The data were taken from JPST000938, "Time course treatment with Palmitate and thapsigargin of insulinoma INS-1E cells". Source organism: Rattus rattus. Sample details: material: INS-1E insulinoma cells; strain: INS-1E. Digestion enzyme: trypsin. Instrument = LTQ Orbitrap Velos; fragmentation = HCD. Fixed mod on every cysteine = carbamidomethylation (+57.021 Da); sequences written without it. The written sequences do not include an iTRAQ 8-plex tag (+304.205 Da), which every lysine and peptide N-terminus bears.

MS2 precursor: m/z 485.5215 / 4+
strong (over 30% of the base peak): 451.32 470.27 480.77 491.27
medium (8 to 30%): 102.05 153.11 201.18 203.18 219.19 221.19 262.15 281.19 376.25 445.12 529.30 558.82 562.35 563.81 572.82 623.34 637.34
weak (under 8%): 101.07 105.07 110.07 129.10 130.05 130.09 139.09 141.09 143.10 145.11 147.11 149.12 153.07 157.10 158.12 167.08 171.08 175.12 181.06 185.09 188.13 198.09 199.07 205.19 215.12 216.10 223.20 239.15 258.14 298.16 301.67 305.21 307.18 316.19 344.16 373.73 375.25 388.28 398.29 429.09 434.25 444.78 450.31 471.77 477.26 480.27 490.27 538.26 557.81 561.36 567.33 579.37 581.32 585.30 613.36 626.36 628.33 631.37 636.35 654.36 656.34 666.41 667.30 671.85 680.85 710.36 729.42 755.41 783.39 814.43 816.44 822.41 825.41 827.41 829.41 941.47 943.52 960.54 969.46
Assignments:
451.32 y1+ +K
579.37 y2+ +Q
666.41 y3+ +S
490.27 y6++ +PSE
376.25 b1+ +A
491.27 b2+ +D
373.73 b4++ +VR
960.54 b6+ +VD
480.77 b6++
529.30 b7++ +P
572.82 b8++ +S
637.34 b9++ +E
680.85 b10++ +S
561.36 y2-H2O+
729.42 b4-NH3+
943.52 b6-NH3+
471.77 b6-H2O++
563.81 b8-H2O++
628.33 b9-H2O++
671.85 b10-H2O++
562.35 a3+
157.10 int PS-CO
167.08 int PS-H2O
185.09 int PS
198.09 int SQ-H2O
216.10 int SQ
470.27 int DVRV
101.07 imm. Q
102.05 imm. E
305.21 intact tag
Interpretation: ADVRVDPSESQK (confidence 99%)
Calculated monoisotopic mass: 1938.0632 Da
Error: -3.2 ppm
Share of listed intensity explained: 58%
Bond coverage: 9 of 11
Residues the ladder does not order: V3-R4, V5-D6